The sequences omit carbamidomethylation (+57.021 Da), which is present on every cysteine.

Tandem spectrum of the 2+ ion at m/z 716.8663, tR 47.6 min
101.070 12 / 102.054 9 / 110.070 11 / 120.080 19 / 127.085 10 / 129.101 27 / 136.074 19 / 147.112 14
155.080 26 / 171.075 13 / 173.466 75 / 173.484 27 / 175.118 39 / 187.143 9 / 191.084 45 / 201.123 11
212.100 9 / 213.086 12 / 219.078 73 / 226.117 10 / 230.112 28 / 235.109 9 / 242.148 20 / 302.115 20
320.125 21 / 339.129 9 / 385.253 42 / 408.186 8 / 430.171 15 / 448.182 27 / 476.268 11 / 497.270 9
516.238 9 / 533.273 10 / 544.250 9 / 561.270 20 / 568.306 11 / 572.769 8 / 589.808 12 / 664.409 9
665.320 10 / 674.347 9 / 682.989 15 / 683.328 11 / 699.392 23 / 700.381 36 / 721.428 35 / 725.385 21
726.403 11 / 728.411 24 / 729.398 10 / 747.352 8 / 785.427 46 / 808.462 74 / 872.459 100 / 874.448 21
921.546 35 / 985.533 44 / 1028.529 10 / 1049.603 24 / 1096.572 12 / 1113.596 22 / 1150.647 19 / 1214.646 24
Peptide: M(ox)ATQLSGPVM(ox)PIR - 0.99
Error: -2.3 ppm | Explained intensity: 63% | From protein: 60S ribosomal protein L13 (H4Q32_000964, A0ABQ8MH64) | Protein's organism: Labeo rohita
Ion assignments: {"175.118": "y1", "385.253": "y3", "728.411": "y6", "785.427": "y7", "872.459": "y8", "985.533": "y9", "1113.596": "y10", "1214.646": "y11", "219.078": "b2", "320.125": "b3", "448.182": "b4", "561.270": "b5", "664.409": "y6-CH4SO", "721.428": "y7-CH4SO", "808.462": "y8-CH4SO", "921.546": "y9-CH4SO", "1049.603": "y10-CH4SO", "1096.572": "y10-NH3", "1150.647": "y11-CH4SO", "155.080": "b2-CH4SO", "302.115": "b3-H2O", "430.171": "b4-H2O", "497.270": "b5-CH4SO", "191.084": "a2", "533.273": "a5", "201.123": "LS internal", "212.100": "TQ-H2O internal", "230.112": "TQ internal", "242.148": "QL internal", "101.070": "Imm-Q"}

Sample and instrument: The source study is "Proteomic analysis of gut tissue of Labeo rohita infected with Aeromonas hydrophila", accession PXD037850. The sample originates from Labeo rohita. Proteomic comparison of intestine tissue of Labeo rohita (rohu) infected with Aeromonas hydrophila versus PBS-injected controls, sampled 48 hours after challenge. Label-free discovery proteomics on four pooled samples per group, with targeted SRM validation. Conditions of this sample: material: intestine tissue; treatment: vehicle (PBS injection); time: 48 hours post infection. The protease here was trypsin. Instrument: Orbitrap Fusion, HCD.